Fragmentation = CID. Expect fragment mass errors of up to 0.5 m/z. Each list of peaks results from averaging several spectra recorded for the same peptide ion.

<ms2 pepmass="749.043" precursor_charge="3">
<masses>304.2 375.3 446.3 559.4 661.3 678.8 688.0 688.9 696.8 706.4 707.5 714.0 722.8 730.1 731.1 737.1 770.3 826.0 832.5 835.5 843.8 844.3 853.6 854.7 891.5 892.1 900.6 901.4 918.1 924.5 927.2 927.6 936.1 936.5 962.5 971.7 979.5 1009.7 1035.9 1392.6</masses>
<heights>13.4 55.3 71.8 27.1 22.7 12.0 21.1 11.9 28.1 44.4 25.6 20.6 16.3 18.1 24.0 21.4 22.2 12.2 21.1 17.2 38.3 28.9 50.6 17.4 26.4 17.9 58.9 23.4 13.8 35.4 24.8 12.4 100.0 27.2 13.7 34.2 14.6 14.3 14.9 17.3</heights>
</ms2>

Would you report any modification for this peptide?
Modifications to report: none.

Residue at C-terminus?
Arginine, written R.

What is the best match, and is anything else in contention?
INSESTSLFGDGLAFFLAAER
Match confidence: 99%

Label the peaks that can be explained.
m/z 936.1: b18(2+)
m/z 446.3: y4
m/z 900.6: b17(2+)
m/z 375.3: y3
m/z 853.6: y7
m/z 706.4: y6
m/z 843.8: b16(2+)
m/z 924.5: y8
m/z 971.7: b19(2+)
m/z 696.8: b14(2+)
m/z 559.4: y5
m/z 891.5: b17-H2O(2+)
m/z 927.2: b18-H2O(2+)
m/z 661.3: b13(2+)
m/z 770.3: b15(2+)
m/z 688.0: b14-H2O(2+)
m/z 832.5: b8
m/z 854.7: y7+i
m/z 1392.6: b14
m/z 1035.9: b20(2+)
m/z 979.5: b9
m/z 1009.7: y19(2+)
m/z 962.5: b9-NH3 or b19-H2O(2+)
m/z 304.2: y2

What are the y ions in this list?
y2, y3, y4, y5, y6, y7, y8 and y19.

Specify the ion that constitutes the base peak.
Peak at m/z 936.1, assigned b18(2+): the first 18 residues (INSESTSLFGDGLAFFLA), charge 2+.

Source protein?
L-type lectin-like domain-containing protein C126.08c (SPCC126.08c, O94401), residues 92 to 112.

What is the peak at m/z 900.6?
At m/z 900.6: b17(2+), corresponding to the first 17 residues (INSESTSLFGDGLAFFL), charge 2+.